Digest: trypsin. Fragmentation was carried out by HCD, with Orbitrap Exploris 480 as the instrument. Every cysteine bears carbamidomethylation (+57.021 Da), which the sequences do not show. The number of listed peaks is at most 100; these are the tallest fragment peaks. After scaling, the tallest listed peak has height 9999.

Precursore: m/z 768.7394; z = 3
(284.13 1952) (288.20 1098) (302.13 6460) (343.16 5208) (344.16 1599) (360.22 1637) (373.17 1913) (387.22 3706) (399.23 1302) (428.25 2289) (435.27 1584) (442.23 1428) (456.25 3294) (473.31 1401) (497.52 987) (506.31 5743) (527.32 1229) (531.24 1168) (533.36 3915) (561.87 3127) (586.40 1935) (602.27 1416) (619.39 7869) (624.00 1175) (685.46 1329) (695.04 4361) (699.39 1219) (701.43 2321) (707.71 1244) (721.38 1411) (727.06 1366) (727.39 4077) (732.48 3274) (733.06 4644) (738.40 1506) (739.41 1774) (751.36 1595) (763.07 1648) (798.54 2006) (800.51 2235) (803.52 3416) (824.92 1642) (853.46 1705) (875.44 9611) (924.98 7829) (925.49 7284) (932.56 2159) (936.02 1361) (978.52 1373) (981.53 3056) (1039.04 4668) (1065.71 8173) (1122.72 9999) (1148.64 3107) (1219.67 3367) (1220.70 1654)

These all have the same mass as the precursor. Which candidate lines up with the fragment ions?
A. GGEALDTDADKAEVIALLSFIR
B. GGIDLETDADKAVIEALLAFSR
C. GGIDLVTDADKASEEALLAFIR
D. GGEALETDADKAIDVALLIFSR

Option: C; peptide: GGIDLVTDADKASEEALLAFIR.

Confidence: 0.99
Peak labels: 875.44 = y16++; 619.39 = y5; 924.98 = y17++; 506.31 = y4; 343.16 = b4; 1039.04 = y19++; 803.52 = y7; 1219.67 = y11; 456.25 = b5; 732.48 = y6; 1148.64 = y10; 981.53 = y18++; 428.25 = a5; 932.56 = y8; 763.07 = parent-NH3+++; 824.92 = y15++; 751.36 = b15++; 435.27 = y3; 288.20 = y2
Likely interfering peptide: VSDIGPGLLVLLGVGK, charge 2, m/z 768.97; its peaks: 302.13 = b3; 360.22 = y4; 473.31 = y5; 586.40 = y6; 1065.71 = y11